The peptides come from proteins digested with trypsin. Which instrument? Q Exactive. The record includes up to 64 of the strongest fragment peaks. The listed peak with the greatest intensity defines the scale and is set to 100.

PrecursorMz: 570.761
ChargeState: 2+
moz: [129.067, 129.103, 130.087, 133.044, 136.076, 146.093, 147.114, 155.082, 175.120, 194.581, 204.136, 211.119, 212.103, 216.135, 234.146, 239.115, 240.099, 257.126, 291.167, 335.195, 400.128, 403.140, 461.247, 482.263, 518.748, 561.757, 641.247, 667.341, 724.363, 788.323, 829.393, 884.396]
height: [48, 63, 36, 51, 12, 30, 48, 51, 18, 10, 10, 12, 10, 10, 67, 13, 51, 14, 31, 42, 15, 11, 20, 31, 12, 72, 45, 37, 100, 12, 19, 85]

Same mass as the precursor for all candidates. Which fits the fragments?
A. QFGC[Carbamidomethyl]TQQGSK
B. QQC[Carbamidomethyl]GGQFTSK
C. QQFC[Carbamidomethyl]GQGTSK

B, that is, QQC[Carbamidomethyl]GGQFTSK.

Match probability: 99%
Fragment annotation:
y1-H2O+: 129.103
y1-NH3+: 130.087
imm(C(cam)): 133.044
y1+: 147.114
y2-H2O+: 216.135
y2+: 234.146
b2-H2O+: 239.115
b2-NH3+: 240.099
b2+: 257.126
y3+: 335.195
b3-NH3+: 400.128
internal-QC[Carbamidomethyl]GG: 403.140
y4+: 482.263
p-H2O++: 561.757
b6-H2O+: 641.247
y6+: 667.341
y7+: 724.363
b7-H2O+: 788.323
y8+: 884.396